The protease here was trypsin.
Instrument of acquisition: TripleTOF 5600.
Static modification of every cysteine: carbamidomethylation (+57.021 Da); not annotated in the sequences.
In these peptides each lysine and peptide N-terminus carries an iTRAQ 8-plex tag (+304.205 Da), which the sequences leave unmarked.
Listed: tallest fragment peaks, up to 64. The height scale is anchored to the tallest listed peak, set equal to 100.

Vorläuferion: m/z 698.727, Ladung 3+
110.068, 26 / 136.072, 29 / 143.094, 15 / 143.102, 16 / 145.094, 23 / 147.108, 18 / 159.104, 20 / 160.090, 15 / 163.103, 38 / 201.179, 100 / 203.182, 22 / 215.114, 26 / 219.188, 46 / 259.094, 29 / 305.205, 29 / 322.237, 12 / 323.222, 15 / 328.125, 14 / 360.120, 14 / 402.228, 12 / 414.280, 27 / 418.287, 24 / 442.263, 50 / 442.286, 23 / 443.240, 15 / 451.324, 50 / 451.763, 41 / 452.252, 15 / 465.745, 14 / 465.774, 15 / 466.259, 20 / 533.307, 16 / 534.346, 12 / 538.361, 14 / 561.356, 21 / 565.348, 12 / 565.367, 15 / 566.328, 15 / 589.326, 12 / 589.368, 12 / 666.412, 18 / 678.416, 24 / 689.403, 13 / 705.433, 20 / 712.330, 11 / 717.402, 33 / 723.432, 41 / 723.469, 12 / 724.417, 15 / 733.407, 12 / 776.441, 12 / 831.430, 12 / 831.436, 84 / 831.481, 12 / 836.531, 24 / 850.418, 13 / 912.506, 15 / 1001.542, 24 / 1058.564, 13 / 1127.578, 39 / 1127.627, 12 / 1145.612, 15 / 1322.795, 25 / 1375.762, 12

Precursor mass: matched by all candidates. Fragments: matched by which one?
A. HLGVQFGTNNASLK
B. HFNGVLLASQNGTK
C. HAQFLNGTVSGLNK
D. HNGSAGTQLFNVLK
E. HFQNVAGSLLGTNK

E; HFQNVAGSLLGTNK.

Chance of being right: 99%
Fragment matches: y1 at 451.32, y2 at 565.37, y3 at 666.41, y4 at 723.43, y11 2+ at 689.40, b1 at 442.26, b3 at 717.40, b4 at 831.44, b6 at 1001.54, b7 at 1058.56, b8 at 1145.61, y4-H2O at 705.43, b5-H2O at 912.51, b8-H2O at 1127.58, a1 at 414.28, a2 at 561.36